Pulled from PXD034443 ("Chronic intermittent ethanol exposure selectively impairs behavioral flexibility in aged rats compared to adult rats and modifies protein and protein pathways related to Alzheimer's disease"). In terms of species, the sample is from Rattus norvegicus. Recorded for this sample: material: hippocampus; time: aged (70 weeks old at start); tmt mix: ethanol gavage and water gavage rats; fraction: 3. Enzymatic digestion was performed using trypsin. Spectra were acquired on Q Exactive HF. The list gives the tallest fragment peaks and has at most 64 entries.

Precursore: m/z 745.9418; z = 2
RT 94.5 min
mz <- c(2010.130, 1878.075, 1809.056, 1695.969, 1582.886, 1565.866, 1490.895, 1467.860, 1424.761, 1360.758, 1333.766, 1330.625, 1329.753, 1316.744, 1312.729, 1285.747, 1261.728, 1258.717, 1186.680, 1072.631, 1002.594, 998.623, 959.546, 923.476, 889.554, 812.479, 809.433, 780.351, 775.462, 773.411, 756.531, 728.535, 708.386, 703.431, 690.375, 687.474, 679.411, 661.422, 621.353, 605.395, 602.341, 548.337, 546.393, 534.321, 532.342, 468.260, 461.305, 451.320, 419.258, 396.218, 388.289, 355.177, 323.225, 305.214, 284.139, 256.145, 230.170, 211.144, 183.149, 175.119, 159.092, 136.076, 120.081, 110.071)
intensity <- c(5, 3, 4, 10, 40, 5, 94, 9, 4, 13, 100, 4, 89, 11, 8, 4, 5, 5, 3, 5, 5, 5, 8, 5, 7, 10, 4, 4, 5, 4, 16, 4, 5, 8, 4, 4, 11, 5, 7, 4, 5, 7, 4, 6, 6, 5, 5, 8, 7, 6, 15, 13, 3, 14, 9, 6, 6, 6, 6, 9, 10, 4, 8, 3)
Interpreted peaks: imm(F) = 120.08, imm(W) = 159.09, y1 = 175.12, whole tag = 305.21, b1 = 419.26, b2 = 532.34, y5 = 602.34, b3 = 679.41, y7 = 812.48, b5 = 889.55, y8 = 959.55, y9 = 1072.63
Peptide candidates:
1. [TMTpro]-NIFPIWALGR (0.90)
Modifications: a TMTpro tag on the N-terminus; Molecular formula: C66[13C]7H112N16[15N]2O15; Mass error: -2.7 ppm; Matched intensity: 14%; From protein: Lanosterol synthase (Lss, P48450); Neutral mass: 1489.869 Da